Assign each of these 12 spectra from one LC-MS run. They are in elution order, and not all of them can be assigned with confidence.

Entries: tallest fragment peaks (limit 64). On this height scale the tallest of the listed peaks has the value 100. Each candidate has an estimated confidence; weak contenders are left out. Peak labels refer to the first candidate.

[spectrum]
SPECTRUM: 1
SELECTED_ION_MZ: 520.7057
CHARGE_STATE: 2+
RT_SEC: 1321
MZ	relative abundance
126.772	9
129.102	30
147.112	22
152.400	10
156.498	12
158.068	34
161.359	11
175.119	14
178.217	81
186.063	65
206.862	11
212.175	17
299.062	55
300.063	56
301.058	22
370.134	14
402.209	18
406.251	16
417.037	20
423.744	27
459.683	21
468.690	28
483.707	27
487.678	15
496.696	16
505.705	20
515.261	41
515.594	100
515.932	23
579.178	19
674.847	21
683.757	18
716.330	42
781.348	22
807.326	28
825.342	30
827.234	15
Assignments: -
Sequence: not identified
Observed mass: 1039.397 Da

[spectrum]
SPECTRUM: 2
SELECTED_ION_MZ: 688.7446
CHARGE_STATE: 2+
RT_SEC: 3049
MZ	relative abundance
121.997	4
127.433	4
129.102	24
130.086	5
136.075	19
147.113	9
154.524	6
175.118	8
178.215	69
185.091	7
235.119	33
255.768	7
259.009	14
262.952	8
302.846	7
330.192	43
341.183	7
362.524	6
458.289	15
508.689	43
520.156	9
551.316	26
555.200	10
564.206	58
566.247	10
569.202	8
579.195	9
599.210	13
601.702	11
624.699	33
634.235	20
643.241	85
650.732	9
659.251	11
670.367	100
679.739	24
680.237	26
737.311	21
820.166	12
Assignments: -
Sequence: unassigned
Observed mass: 1375.475 Da

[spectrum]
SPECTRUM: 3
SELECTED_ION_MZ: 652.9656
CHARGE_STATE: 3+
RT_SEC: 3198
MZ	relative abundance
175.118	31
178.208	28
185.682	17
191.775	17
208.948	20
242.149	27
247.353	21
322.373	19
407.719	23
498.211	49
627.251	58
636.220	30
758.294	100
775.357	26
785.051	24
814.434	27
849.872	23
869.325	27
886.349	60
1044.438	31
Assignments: -
Sequence: none found
Observed mass: 1955.875 Da

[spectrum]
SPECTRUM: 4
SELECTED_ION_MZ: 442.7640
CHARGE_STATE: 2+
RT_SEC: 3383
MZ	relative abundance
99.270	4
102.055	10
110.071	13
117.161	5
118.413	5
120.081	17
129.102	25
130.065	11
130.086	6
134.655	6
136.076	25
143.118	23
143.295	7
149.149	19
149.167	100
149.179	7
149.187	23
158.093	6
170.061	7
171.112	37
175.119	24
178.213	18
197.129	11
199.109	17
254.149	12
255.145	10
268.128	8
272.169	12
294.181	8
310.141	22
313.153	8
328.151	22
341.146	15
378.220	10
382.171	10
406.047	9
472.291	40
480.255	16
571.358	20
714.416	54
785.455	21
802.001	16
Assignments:
175.119: y1 +R
272.169: y2 +P
472.291: y4 +LS
714.416: y6 +LE
171.112: b2 +AV
158.093: y1-NH3
255.145: y2-NH3
143.118: a2
102.055: immonium E
Sequence: AVLELSPR (more likely than not)
Observed mass: 883.513 Da

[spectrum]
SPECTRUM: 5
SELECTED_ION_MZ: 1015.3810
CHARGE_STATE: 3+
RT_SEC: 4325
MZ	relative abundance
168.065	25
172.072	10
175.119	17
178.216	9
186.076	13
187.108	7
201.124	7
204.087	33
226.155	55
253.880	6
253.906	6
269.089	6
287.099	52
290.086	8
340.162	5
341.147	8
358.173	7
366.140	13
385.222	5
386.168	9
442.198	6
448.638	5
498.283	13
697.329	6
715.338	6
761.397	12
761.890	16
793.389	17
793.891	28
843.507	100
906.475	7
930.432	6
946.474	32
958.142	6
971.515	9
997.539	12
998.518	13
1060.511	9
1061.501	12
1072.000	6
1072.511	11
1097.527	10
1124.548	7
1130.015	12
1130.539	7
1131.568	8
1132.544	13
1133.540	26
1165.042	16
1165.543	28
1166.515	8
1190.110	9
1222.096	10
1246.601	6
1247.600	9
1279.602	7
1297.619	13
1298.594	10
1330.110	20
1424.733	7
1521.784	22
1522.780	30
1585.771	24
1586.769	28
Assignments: -
Sequence: no peptide assigned
Observed mass: 3043.121 Da

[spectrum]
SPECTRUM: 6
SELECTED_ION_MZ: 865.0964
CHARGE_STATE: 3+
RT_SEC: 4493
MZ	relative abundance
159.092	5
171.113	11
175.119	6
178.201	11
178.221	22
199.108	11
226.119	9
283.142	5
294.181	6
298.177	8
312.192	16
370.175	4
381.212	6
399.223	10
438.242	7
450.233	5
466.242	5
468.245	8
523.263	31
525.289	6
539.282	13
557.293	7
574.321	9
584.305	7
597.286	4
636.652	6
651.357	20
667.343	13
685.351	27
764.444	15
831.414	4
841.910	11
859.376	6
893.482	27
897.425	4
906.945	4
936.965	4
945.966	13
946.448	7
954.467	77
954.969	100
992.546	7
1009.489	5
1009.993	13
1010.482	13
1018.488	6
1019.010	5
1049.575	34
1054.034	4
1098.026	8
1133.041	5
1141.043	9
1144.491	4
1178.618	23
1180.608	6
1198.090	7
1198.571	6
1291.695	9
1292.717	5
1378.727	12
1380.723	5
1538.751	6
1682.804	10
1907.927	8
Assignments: -
Sequence: unidentified
Observed mass: 2592.267 Da

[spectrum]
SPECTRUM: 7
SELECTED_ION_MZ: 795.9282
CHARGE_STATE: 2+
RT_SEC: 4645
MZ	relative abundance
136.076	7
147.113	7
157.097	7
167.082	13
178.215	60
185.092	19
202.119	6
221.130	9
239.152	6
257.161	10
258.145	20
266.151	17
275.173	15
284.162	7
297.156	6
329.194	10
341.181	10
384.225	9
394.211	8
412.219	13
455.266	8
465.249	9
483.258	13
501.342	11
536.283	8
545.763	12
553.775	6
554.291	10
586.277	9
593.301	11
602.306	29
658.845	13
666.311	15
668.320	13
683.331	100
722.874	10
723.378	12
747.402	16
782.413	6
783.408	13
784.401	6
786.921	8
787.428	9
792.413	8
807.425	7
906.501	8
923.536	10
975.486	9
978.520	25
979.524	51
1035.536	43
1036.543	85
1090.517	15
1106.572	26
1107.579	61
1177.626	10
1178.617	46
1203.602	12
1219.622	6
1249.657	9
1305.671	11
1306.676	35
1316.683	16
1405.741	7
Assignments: -
Sequence: none found
Observed mass: 1589.842 Da

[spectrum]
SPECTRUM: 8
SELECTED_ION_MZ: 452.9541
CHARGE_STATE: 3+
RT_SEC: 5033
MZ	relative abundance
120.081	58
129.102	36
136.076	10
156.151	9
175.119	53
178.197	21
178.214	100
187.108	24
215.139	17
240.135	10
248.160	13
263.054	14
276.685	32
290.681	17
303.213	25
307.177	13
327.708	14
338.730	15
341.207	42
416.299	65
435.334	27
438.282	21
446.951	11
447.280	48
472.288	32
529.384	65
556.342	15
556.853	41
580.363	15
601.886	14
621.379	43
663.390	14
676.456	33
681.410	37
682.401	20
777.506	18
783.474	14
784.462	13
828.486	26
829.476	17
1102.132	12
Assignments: -
Sequence: not identified
Observed mass: 1355.840 Da

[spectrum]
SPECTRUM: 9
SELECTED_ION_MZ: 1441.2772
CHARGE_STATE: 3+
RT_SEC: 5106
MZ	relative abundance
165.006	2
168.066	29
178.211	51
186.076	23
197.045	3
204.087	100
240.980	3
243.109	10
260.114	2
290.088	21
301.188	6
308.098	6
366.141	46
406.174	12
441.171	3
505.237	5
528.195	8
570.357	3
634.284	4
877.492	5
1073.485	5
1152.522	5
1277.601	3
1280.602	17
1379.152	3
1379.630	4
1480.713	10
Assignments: -
Sequence: unknown
Observed mass: 4320.810 Da

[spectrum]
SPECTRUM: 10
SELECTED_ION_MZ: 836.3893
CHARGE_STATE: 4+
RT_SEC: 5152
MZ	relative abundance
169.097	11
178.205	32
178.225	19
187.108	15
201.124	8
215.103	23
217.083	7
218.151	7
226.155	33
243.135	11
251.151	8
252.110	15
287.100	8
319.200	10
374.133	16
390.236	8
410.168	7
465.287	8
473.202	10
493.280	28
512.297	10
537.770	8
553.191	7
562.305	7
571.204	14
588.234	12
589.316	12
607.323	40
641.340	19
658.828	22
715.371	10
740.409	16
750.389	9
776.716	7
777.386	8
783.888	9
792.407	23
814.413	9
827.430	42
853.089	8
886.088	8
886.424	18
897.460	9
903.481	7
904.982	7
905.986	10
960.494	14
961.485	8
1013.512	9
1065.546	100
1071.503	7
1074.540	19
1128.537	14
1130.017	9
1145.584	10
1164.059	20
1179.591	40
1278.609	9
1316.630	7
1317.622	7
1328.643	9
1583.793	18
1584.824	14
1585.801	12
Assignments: -
Sequence: unassigned
Observed mass: 3341.528 Da

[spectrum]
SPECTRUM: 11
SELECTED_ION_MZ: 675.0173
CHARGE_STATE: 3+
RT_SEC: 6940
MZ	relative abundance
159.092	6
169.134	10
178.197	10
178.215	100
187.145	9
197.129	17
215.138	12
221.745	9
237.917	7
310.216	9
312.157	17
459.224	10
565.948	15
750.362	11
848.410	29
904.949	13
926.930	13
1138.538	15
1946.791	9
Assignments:
1138.538: y10
750.362: y13^2 +DFV
848.410: y15^2 +PV
904.949: y16^2 +L
215.138: b2 +IT
197.129: b2-H2O
310.216: b3-H2O
187.145: a2
312.157: PVD internal
459.224: PVDF internal
Sequence: ITLPVDFVTADKFDENAK (about even)
Observed mass: 2022.030 Da

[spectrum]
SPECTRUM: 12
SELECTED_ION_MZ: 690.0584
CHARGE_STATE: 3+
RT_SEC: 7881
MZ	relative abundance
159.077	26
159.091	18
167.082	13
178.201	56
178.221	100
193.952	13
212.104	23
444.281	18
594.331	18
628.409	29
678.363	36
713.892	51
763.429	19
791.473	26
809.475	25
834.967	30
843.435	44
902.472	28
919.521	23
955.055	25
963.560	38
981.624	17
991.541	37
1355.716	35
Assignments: -
Sequence: none found
Observed mass: 2067.153 Da

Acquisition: Organism: Macaca mulatta. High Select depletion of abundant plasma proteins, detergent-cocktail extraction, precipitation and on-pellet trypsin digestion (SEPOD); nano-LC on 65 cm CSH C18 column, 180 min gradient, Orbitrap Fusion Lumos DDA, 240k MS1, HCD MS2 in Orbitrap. Conditions of this sample: material: depleted plasma; health: cortical injury of primary motor cortex; time: 14 days after injury (before second infusion). Cleavage enzyme: trypsin. MS instrument: Orbitrap Fusion Lumos | fragmentation: HCD.